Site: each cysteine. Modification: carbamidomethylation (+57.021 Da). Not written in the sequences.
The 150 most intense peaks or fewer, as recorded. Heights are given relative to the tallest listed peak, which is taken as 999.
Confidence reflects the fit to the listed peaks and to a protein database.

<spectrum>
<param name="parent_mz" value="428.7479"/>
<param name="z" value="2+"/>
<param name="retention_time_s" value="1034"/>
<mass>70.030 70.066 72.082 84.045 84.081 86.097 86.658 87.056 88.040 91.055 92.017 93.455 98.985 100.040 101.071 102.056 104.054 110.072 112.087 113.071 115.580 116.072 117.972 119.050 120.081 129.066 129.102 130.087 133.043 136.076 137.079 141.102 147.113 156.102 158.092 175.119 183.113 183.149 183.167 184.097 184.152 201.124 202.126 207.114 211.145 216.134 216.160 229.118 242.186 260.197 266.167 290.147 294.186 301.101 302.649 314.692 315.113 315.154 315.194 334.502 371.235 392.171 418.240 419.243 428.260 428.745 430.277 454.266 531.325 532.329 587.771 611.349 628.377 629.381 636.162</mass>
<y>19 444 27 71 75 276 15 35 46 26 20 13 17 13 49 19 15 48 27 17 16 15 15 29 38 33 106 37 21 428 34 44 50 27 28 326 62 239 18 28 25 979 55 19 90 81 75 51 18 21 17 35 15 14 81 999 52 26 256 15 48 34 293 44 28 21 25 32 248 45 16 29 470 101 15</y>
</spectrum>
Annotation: 175.119 is y1+, 290.147 is y2+, 418.240 is y3+, 531.325 is y4+, 266.167 is y4++, 628.377 is y5+, 314.692 is y5++, 371.235 is y6++, 229.118 is b2+, 158.092 is y1-NH3+, 611.349 is y5-NH3+, 88.040 is a1+, 201.124 is a2+, 428.745 is precursor++, 183.149 is int LP-CO, 211.145 is int LP, 242.186 is int LK, 454.266 is int PLKD, 70.066 is imm(P), 84.081 is imm(K-NH3), 86.097 is imm(L/I), 112.087 is imm(R-NH3), 184.152 is int LP-CO M+1, 202.126 is a2+ M+1, 315.194 is y5++ M+1, 419.243 is y3+ M+1, 532.329 is y4+ M+1, 629.381 is y5+ M+1
Top hit: DLPLKDR, 0.99
Calculated mass: 855.4814 Da
Bonds covered: 6 of 6
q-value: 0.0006
Protein: 14-3-3 protein zeta:delta (EmuJ_001060100, A0A068YL65)
Neutral mass: 855.481 Da
Residues whose order the peaks leave open: none

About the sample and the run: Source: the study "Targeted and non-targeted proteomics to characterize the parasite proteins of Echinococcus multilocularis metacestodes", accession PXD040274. This sample is of Echinococcus multilocularis origin. Sample conditions: material: metacestode vesicle tissue; method: nanoLC C18, Q Exactive, data-dependent label-free. Peptides were generated by digestion with trypsin. Peptide fragmentation: HCD.